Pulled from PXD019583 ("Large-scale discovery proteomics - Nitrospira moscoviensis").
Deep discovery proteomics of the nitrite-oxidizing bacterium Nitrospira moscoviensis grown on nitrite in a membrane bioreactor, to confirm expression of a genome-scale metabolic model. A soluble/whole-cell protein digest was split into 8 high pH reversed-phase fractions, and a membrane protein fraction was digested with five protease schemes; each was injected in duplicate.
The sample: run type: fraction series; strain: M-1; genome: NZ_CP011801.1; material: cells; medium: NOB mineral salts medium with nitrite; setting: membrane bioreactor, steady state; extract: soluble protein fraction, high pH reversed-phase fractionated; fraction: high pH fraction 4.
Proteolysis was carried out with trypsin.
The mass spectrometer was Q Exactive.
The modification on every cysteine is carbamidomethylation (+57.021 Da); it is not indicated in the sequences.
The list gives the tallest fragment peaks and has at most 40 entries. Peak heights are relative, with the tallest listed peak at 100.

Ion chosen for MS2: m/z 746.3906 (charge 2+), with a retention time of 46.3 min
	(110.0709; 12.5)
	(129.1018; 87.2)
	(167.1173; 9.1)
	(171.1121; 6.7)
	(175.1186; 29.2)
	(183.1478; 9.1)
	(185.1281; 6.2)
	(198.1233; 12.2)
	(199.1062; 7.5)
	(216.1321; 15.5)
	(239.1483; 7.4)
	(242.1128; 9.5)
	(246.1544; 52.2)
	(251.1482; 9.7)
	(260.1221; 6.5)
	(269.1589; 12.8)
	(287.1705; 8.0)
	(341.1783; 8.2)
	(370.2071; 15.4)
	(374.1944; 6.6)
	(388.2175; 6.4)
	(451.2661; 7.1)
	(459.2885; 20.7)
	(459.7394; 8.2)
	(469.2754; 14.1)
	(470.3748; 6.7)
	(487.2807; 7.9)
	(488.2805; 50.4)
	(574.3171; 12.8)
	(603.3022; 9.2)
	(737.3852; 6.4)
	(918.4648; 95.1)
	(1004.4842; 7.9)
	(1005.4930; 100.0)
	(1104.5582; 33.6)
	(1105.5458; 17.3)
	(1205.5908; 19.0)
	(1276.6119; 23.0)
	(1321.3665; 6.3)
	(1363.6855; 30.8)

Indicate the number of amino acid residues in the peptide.
14 amino acid residues.

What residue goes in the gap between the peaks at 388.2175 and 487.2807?
With a residue mass of 99.0684, valine (V) matches the gap of 99.0632.

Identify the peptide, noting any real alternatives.
KSATVSPFADLEAR
How sure: very high, 99%

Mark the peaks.
175.1186 → y(1)
246.1544 → y(2)
488.2805 → y(4)
603.3022 → y(5)
918.4648 → y(8)
459.7394 → y(8) 2+
1005.4930 → y(9)
1104.5582 → y(10)
1363.6855 → y(13)
216.1321 → b(2)
287.1705 → b(3)
388.2175 → b(4)
487.2807 → b(5)
574.3171 → b(6)
198.1233 → b(2)-H2O
199.1062 → b(2)-NH3
269.1589 → b(3)-H2O
370.2071 → b(4)-H2O
469.2754 → b(5)-H2O
459.2885 → a(5)
737.3852 → p-H2O 2+
242.1128 → internal SAT-H2O
260.1221 → internal SAT